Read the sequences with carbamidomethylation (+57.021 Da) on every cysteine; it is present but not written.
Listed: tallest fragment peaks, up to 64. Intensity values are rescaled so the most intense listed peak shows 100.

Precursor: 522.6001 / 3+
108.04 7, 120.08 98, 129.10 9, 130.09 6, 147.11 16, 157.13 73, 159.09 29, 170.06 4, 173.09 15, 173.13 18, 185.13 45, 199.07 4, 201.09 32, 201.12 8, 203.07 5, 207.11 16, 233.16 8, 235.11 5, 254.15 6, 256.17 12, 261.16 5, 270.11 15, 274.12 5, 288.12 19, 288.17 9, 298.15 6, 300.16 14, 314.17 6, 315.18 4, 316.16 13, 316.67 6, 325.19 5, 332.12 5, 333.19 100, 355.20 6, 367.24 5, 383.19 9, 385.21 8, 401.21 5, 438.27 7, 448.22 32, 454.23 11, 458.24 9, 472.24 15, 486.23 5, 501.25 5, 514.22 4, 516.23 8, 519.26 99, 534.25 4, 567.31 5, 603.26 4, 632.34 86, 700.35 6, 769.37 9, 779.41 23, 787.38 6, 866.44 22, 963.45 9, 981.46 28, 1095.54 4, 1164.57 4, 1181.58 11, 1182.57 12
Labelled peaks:
y1	147.11
y2	333.19
y3	448.22
y4	519.26
y5	632.34
y5^2	316.67
y6	779.41
y7	866.44
y8	981.46
y10	1181.58
b2	185.13
b3	256.17
b4	385.21
b5	472.24
b7	700.35
b8	787.38
y1-18	129.10
y1-17	130.09
y2-18	315.18
y4-18	501.25
y8-18	963.45
y10-17	1164.57
b5-18	454.23
b6-18	567.31
b8-18	769.37
a2	157.13
int AE-28	173.09
int SI-28	173.13
int AE	201.09
int SI	201.12
int DS	203.07
int SF-28	207.11
int FL-28	233.16
int SF	235.11
int FL	261.16
int AES-18	270.11
int AES	288.12
int LAD	300.16
int LAE	314.17
int LADW	486.23
imm F	120.08
imm W	159.09
y10 iso1	1182.57
Suggested sequence: ALAESIDSFLADWK
ID confidence: near certain
Runners-up: none in contention
Modifications: none; Chemical formula: C72H108N16O23; Backbone bonds with an ion: 12 of 13; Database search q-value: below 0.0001; Measured neutral mass: 1564.778 Da; Residues whose order the peaks leave open: A1-L2

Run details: In terms of species, the sample is from Toxoplasma gondii ME49. Conditions of this sample: strain: ME49; extract: in-gel tryptic digest. Digested with trypsin. The peptides were measured on Orbitrap Eclipse.